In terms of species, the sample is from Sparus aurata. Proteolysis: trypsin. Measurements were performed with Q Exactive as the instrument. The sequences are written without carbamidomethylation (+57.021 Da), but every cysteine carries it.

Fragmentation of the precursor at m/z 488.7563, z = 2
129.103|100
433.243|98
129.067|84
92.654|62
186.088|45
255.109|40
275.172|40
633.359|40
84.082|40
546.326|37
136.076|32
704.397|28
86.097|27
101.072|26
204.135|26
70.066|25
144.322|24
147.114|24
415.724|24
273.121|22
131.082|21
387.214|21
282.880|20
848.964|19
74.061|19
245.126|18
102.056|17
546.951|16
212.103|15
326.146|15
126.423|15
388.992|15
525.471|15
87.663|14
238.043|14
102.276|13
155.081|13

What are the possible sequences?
{"AGGSASIGTAGK": "99%"}

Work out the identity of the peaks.
129.103 [y1-H2O] | 433.243 [y5] | 129.067 [b2] | 186.088 [b3] | 255.109 [b4-H2O] | 275.172 [y3] | 633.359 [y7] | 84.082 [imm(K-NH3)] | 546.326 [y6] | 704.397 [y8] | 86.097 [imm(L/I)] | 101.072 [a2] | 204.135 [y2] | 147.114 [y1] | 415.724 [y10-H2O^2] | 273.121 [b4] | 387.214 [y9-H2O^2] | 74.061 [imm(T)] | 245.126 [a4] | 326.146 [b5-H2O]